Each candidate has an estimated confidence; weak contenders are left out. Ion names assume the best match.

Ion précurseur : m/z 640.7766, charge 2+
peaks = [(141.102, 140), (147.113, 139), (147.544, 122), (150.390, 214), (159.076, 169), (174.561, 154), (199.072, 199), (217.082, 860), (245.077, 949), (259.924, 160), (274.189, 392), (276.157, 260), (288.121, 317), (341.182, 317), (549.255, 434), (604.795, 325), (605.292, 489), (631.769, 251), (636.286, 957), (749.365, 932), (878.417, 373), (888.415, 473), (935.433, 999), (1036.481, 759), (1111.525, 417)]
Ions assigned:
mz,ion
147.113,y1+ +K
276.157,y2+ +E
549.255,y5+ +SAD
636.286,y6+ +S
749.365,y7+ +L
878.417,y8+ +E
935.433,y9+ +G
1036.481,y10+ +T
245.077,b2+ +DE
217.082,a2+
631.769,precursor-H2O++
159.076,internal TG
288.121,internal ETG
Rank 1: DETGELSSADEK (very strong)
Mods: none
Chemical formula: C50H81N13O26
Precursor mass error: -2.3 ppm
Share of listed intensity explained: 69%
Bonds covered: 8 of 11
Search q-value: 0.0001
From protein: Regulator of nonsense transcripts 1 (UPF1, Q92900)
Position in protein: 593-604

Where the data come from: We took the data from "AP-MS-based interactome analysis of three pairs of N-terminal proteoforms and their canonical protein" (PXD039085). This sample is of Homo sapiens origin. HEK293T cells transfected with bait-FLAG, lysed in NP-40 buffer, anti-FLAG pull-down on Protein G beads, on-bead trypsin digestion; nanoLC C18 (HSS T3) on Q Exactive HF, data-dependent top-12 acquisition. Proteins were proteolysed with trypsin. Run on Q Exactive HF, fragmented with HCD.